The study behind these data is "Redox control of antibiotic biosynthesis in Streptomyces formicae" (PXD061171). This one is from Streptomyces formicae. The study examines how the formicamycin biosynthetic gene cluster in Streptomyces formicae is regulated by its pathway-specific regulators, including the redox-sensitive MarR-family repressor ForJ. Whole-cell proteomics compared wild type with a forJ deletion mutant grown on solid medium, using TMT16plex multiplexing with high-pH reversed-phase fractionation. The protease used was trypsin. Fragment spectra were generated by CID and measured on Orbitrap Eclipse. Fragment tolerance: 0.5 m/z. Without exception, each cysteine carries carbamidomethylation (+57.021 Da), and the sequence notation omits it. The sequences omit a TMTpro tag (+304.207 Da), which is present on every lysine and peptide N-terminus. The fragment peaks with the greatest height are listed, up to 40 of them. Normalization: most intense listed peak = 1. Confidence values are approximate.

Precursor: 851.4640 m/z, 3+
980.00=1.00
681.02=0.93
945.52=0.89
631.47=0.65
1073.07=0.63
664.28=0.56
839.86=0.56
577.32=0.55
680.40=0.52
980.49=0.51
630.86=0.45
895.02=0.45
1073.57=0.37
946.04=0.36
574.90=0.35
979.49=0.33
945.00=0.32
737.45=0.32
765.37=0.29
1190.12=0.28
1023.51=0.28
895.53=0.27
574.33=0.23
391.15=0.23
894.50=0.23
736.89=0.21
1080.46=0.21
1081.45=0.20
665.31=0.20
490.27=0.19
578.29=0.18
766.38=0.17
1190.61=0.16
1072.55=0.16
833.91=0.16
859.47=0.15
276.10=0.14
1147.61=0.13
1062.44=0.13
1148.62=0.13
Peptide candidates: {"AFLSDPVILVLDEATSSVDTR": 0.90}
Modified residues: only the fixed ones; Formula: C107[13C]7H187N25[15N]2O38; Precursor error: -0.2 ppm; Intensity explained: 43%; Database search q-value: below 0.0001; Order taken from the database: A1-I8, L9-V10, D12-E13
Identified fragments:
980.00=1.00 = unknown
681.02=0.93 = unknown
945.52=0.89 = b15++
631.47=0.65 = unknown
1073.07=0.63 = unknown
664.28=0.56 = y6+
839.86=0.56 = unknown
577.32=0.55 = y5+
680.40=0.52 = b10++
980.49=0.51 = unknown
630.86=0.45 = unknown
895.02=0.45 = unknown
1073.57=0.37 = unknown
946.04=0.36 = unknown
574.90=0.35 = unknown
979.49=0.33 = b16-H2O++
945.00=0.32 = unknown
737.45=0.32 = b11++
765.37=0.29 = y7+
1190.12=0.28 = b20++
1023.51=0.28 = unknown
895.53=0.27 = unknown
574.33=0.23 = b8++
391.15=0.23 = y3+
894.50=0.23 = b14++
736.89=0.21 = unknown
1080.46=0.21 = y10+
1081.45=0.20 = unknown
665.31=0.20 = y6+ isotope
490.27=0.19 = y4+
578.29=0.18 = y5+ isotope
766.38=0.17 = y7+ isotope
1190.61=0.16 = unknown
1072.55=0.16 = b18-H2O++
833.91=0.16 = unknown
859.47=0.15 = b13++
276.10=0.14 = y2+
1147.61=0.13 = b8+
1062.44=0.13 = y10-H2O+
1148.62=0.13 = unknown